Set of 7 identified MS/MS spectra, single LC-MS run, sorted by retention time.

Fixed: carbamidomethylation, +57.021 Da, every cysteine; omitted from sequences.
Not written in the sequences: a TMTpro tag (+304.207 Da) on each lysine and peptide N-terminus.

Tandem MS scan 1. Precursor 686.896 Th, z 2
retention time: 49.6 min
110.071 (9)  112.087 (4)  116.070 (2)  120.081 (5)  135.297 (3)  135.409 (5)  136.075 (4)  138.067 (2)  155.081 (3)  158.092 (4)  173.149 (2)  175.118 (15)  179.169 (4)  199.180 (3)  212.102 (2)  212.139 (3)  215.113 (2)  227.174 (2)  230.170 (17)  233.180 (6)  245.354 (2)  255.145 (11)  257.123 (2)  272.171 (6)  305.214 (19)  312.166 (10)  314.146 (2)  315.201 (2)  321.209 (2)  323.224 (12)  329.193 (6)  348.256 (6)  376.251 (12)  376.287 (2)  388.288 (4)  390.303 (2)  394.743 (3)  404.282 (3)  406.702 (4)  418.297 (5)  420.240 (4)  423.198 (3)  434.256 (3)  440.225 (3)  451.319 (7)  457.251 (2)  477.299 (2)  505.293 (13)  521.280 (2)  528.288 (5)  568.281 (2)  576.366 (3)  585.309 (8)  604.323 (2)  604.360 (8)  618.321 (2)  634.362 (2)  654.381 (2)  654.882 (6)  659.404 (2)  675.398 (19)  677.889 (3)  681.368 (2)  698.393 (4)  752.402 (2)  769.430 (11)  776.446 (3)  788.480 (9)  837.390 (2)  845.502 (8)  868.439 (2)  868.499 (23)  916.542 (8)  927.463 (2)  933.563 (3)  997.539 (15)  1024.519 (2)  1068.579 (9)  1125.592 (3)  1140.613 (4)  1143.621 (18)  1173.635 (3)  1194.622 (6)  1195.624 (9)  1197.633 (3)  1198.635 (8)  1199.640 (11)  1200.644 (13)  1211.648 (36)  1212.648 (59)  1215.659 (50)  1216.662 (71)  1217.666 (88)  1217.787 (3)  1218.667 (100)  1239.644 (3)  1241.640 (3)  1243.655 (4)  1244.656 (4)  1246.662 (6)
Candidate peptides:
1. AEVALGAQGPR (prob. 0.99)
Calculated monoisotopic mass: 1371.7795 Da
Protein's organism: Homo sapiens
Precursor neutral mass: 1371.777 Da
Assignments: 112.087 [immonium R-NH3], 158.092 [y1-NH3+], 175.118 [y1+], 255.145 [y2-NH3+], 257.123 [int(GAQ)], 272.171 [y2+], 305.214 [cleaved tag], 312.166 [y3-NH3+], 314.146 [int(GAQG)], 329.193 [y3+], 348.256 [a1+], 376.251 [b1+], 440.225 [y4-NH3+], 457.251 [y4+], 477.299 [a2+], 505.293 [b2+], 528.288 [y5+], 568.281 [y6-NH3+], 576.366 [a3+], 585.309 [y6+], 604.360 [b3+], 675.398 [b4+], 677.889 [parent-H2O++], 681.368 [y7-NH3+], 698.393 [y7+], 752.402 [y8-NH3+], 769.430 [y8+], 788.480 [b5+], 845.502 [b6+], 868.499 [y9+], 916.542 [b7+], 997.539 [y10+]

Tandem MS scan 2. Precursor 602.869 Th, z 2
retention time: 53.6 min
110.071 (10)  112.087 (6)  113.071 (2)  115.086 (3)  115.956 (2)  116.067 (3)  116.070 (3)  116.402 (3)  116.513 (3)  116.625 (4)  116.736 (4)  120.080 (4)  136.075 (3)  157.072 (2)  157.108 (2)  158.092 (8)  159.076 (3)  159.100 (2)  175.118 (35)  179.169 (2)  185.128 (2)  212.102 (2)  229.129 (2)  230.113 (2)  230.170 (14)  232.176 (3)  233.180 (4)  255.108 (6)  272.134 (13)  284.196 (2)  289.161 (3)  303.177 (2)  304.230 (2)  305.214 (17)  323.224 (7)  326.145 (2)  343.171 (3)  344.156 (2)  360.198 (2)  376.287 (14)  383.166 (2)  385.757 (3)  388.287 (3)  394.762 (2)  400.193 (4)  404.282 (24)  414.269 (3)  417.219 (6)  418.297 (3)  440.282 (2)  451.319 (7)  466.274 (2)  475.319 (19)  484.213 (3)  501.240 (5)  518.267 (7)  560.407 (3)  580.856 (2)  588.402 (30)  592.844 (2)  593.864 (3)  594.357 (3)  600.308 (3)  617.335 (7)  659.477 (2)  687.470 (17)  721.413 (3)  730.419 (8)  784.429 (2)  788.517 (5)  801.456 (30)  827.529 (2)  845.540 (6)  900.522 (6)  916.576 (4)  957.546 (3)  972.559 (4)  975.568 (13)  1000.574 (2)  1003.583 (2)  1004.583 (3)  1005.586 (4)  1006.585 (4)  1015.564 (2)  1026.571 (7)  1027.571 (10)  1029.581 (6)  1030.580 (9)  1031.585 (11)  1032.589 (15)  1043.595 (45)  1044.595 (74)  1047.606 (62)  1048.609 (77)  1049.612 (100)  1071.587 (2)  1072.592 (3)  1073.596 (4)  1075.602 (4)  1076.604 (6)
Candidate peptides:
1. VALVTGANR (prob. 0.99)
Calculated monoisotopic mass: 1203.7260 Da
Protein's organism: Homo sapiens
Precursor neutral mass: 1203.723 Da
Assignments: 112.087 [immonium R-NH3], 157.108 [y1-H2O+], 158.092 [y1-NH3+], 175.118 [y1+], 212.102 [int(TGA-H2O)], 230.113 [int(TGA)], 272.134 [y2-NH3+], 284.196 [int(ALV)], 289.161 [y2+], 305.214 [cleaved tag], 343.171 [y3-NH3+], 344.156 [int(TGAN)], 360.198 [y3+], 376.287 [a1+], 400.193 [y4-NH3+], 404.282 [b1+], 417.219 [y4+], 475.319 [b2+], 501.240 [y5-NH3+], 518.267 [y5+], 560.407 [a3+], 588.402 [b3+], 593.864 [parent-H2O++], 594.357 [parent-NH3++], 600.308 [y6-NH3+], 617.335 [y6+], 659.477 [a4+], 687.470 [b4+], 730.419 [y7+], 784.429 [y8-NH3+], 788.517 [b5+], 801.456 [y8+], 827.529 [b6-H2O+], 845.540 [b6+], 916.576 [b7+]

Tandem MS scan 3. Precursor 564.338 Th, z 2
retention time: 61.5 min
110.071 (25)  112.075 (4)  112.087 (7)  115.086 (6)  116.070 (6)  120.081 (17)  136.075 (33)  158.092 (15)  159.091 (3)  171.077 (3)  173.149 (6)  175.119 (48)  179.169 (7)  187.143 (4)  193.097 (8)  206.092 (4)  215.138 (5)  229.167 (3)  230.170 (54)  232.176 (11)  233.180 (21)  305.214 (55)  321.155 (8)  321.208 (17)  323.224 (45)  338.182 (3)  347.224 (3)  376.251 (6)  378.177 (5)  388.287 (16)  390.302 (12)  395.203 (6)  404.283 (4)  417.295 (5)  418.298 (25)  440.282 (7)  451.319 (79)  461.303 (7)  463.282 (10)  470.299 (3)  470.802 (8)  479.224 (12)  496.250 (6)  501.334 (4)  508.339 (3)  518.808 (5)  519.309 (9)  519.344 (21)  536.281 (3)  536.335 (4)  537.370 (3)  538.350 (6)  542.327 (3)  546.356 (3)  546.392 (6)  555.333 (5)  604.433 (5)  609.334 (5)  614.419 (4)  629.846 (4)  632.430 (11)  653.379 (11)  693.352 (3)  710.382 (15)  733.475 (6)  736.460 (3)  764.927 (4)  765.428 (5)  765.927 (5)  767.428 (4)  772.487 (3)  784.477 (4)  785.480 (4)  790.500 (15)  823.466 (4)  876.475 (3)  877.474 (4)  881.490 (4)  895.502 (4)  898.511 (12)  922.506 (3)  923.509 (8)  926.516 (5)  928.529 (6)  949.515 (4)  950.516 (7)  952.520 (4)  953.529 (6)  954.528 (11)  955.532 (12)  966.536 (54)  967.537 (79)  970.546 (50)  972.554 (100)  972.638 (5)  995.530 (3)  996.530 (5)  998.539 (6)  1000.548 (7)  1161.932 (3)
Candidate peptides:
1. ITITGYR (prob. 0.99)
Calculated monoisotopic mass: 1126.6671 Da
Precursor neutral mass: 1126.661 Da
Assignments: 112.087 [immonium R-NH3], 136.075 [immonium Y], 158.092 [y1-NH3+], 175.119 [y1+], 305.214 [cleaved tag], 321.155 [y2-NH3+], 338.182 [y2+], 378.177 [y3-NH3+], 390.302 [a1+], 395.203 [y3+], 418.298 [b1+], 479.224 [y4-NH3+], 496.250 [y4+], 501.334 [b2-H2O+], 519.344 [b2+], 555.333 [parent-H2O++], 604.433 [a3+], 609.334 [y5+], 614.419 [b3-H2O+], 632.430 [b3+], 693.352 [y6-NH3+], 710.382 [y6+], 733.475 [b4+], 772.487 [b5-H2O+], 790.500 [b5+]

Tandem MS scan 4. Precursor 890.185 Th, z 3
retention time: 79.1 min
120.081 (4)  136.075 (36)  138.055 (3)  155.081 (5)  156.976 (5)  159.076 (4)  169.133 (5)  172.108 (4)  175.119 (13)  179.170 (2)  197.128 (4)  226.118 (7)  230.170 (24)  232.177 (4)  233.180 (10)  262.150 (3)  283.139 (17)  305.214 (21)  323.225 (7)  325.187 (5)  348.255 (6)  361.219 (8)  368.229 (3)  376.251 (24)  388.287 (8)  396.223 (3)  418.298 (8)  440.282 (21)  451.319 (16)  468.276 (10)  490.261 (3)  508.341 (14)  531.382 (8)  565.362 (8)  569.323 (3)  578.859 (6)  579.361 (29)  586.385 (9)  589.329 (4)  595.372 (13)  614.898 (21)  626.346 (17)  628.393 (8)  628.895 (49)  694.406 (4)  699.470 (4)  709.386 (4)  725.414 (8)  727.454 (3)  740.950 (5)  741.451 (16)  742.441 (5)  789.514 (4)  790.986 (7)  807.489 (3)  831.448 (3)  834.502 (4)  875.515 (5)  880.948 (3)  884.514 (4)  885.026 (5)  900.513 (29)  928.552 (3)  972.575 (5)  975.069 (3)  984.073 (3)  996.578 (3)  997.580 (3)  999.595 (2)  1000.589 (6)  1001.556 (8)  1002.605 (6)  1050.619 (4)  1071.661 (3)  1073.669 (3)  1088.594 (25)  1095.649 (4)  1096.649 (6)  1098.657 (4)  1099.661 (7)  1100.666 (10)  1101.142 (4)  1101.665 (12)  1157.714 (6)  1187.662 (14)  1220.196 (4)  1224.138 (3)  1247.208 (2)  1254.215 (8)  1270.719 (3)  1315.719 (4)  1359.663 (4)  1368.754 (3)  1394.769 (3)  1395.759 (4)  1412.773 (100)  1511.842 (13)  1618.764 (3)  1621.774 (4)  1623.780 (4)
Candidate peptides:
1. YTRKVPQVSTPTLVEVSR (prob. 0.90)
Calculated monoisotopic mass: 2667.5569 Da
Protein's organism: Bos taurus
Precursor neutral mass: 2667.533 Da
Assignments: 136.075 [immonium Y], 169.133 [int(VP-CO)], 172.108 [y3-H2O++], 175.119 [y1+], 197.128 [int(VP)], 226.118 [int(PQ)], 262.150 [y2+], 305.214 [cleaved tag], 325.187 [int(VPQ)], 361.219 [y3+], 440.282 [a1+], 468.276 [b1+], 490.261 [y4+], 569.323 [b2+], 579.361 [b4++], 589.329 [y5+], 628.895 [b5++], 725.414 [b3+], 741.451 [b7++], 790.986 [b8++], 834.502 [b9++], 884.514 [parent-NH3+++], 885.026 [b10++], 900.513 [y8+], 972.575 [y15++], 975.069 [b12-H2O++], 984.073 [b12++], 1001.556 [y9+], 1050.619 [y16++], 1088.594 [y10+], 1101.142 [y17++], 1157.714 [b4+], 1187.662 [y11+], 1315.719 [y12+], 1394.769 [y13-H2O+], 1395.759 [y13-NH3+], 1412.773 [y13+], 1511.842 [y14+]

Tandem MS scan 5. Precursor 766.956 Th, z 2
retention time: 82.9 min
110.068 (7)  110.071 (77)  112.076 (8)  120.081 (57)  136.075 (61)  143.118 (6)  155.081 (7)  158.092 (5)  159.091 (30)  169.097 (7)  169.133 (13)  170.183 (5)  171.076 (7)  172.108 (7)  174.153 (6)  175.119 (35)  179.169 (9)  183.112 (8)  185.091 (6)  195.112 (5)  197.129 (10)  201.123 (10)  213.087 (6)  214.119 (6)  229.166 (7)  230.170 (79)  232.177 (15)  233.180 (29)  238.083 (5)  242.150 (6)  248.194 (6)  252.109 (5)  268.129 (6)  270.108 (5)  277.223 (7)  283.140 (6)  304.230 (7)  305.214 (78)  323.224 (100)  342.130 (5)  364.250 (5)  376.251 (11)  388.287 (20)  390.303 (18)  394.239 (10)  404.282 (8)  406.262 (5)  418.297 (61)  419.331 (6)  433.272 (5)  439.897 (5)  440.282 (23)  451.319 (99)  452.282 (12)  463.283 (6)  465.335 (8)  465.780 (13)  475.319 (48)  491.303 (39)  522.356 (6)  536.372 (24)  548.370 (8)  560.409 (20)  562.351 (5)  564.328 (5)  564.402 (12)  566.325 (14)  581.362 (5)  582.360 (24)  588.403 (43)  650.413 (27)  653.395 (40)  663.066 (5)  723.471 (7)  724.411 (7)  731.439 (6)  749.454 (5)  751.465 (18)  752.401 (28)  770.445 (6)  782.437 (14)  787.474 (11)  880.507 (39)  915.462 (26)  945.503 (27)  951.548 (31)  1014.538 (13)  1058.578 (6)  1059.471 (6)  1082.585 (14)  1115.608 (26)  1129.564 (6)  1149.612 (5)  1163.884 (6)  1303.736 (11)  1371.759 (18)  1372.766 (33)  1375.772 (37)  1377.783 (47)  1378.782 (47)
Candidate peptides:
1. LGIYEAMK (prob. 0.99)
Calculated monoisotopic mass: 1531.8929 Da
Protein's organism: Homo sapiens
Precursor neutral mass: 1531.897 Da
Assignments: 136.075 [immonium Y], 305.214 [cleaved tag], 390.303 [a1+], 418.297 [b1+], 451.319 [y1+], 475.319 [b2+], 560.409 [a3+], 582.360 [y2+], 588.403 [b3+], 653.395 [y3+], 723.471 [a4+], 751.465 [b4+], 782.437 [y4+], 880.507 [b5+], 945.503 [y5+], 951.548 [b6+], 1058.578 [y6+], 1082.585 [b7+], 1115.608 [y7+]

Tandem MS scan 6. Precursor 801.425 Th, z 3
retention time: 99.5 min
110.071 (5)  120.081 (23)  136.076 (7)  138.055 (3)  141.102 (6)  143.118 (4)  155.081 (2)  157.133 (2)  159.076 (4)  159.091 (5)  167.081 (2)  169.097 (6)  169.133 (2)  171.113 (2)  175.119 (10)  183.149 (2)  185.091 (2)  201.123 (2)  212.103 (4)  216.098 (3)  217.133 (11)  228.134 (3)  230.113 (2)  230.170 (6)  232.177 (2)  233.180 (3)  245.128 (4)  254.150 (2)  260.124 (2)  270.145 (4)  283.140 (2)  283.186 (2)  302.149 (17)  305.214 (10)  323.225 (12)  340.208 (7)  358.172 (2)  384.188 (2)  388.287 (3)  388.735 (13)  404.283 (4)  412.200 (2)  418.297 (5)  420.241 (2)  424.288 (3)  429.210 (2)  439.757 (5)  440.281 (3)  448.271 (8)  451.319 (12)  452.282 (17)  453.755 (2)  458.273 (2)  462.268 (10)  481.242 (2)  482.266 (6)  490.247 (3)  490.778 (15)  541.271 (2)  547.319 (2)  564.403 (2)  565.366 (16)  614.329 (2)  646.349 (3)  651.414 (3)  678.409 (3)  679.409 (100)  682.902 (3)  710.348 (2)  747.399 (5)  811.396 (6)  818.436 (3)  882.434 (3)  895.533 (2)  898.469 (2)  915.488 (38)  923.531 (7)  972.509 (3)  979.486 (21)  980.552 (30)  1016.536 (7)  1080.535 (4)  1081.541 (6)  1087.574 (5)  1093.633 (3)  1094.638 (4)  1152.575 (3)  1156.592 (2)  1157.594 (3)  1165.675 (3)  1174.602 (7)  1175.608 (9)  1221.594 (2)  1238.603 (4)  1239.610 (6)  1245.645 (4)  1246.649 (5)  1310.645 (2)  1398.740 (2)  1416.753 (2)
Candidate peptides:
1. FINPFGLASATPATSTSM[+15.9949]IR (prob. 0.99)
Calculated monoisotopic mass: 2401.2636 Da
Protein's organism: Homo sapiens
Precursor neutral mass: 2401.253 Da
Assignments: 120.081 [immonium F], 175.119 [y1+], 212.103 [int(ASA-H2O)], 230.113 [int(ASA)], 260.124 [int(SAT)], 270.145 [int(ATP)], 302.149 [int(PFG)], 305.214 [cleaved tag], 424.288 [a1+], 452.282 [b1+], 458.273 [y4-CH4SO+], 481.242 [y9-H2O++], 490.247 [y9++], 565.366 [b2+], 646.349 [y6-CH4SO+], 651.414 [a3+], 679.409 [b3+], 710.348 [y6+], 747.399 [y7-CH4SO+], 811.396 [y7+], 818.436 [y8-CH4SO+], 882.434 [y8+], 895.533 [a5+], 915.488 [y9-CH4SO+], 923.531 [b5+], 979.486 [y9+], 980.552 [b6+], 1016.536 [y10-CH4SO+], 1080.535 [y10+], 1087.574 [y11-CH4SO+], 1093.633 [b7+], 1094.638 [b7+ iso1], 1174.602 [y12-CH4SO+], 1175.608 [y12-CH4SO+ iso1], 1238.603 [y12+], 1239.610 [y12+ iso1], 1245.645 [y13-CH4SO+], 1246.649 [y13-CH4SO+ iso1]

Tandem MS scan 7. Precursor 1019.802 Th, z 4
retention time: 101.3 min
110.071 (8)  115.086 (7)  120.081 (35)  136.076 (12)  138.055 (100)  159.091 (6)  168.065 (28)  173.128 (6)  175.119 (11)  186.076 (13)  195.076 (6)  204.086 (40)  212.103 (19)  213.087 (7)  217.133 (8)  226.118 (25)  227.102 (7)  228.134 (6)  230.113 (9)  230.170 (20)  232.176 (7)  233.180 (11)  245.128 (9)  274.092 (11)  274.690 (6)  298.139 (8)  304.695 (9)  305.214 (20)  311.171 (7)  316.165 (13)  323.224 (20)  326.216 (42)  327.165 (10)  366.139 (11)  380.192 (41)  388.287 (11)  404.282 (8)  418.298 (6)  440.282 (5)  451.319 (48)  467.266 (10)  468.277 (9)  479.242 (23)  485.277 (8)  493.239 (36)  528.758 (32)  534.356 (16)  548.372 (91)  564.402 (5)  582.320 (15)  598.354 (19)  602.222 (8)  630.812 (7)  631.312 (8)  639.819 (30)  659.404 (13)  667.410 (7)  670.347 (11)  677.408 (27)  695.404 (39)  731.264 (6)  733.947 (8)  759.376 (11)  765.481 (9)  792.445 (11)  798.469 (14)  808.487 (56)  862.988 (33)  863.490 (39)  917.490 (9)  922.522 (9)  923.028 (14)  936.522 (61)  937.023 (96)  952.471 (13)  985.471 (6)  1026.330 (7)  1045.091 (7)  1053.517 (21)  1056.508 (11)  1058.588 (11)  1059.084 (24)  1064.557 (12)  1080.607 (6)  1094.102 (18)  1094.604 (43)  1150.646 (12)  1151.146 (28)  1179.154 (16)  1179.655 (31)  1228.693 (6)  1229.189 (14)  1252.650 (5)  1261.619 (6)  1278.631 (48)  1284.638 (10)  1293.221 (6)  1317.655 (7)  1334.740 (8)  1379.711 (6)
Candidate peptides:
1. YNILPEKEEFPFALGVQTLPQTCDEPK (prob. 0.99)
Calculated monoisotopic mass: 4075.1798 Da
Protein's organism: Homo sapiens
Precursor neutral mass: 4075.179 Da
Assignments: 120.081 [immonium F], 136.076 [immonium Y], 274.690 [y2++], 305.214 [cleaved tag], 316.165 [int(PFA)], 327.165 [int(PQT)], 440.282 [a1+], 451.319 [y1+], 468.277 [b1+], 548.372 [y2+], 582.320 [b2+], 602.222 [int(PQTCD)], 630.812 [y8-H2O++], 631.312 [y8-NH3++], 639.819 [y8++], 659.404 [y3-H2O+], 667.410 [a3+], 677.408 [y3+], 695.404 [b3+], 731.264 [int(PQTCDE)], 733.947 [b7++], 792.445 [y4+], 798.469 [b8++], 808.487 [b4+], 862.988 [b9++], 863.490 [b9++ iso1], 917.490 [int(PEKEE)], 936.522 [b10++], 937.023 [b10++ iso1], 952.471 [y5+], 1053.517 [y6+], 1058.588 [b12++], 1059.084 [b12++ iso1], 1064.557 [int(PEKEEF)], 1094.102 [b13++], 1094.604 [b13++ iso1], 1150.646 [b14++], 1151.146 [b14++ iso1], 1179.154 [b15++], 1179.655 [b15++ iso1], 1228.693 [b16++], 1229.189 [b16++ iso1], 1278.631 [y8+], 1334.740 [b18-NH3++]

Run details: This one is from Homo sapiens. Proteins were digested with trypsin. Instrument: Orbitrap Exploris 480, HCD.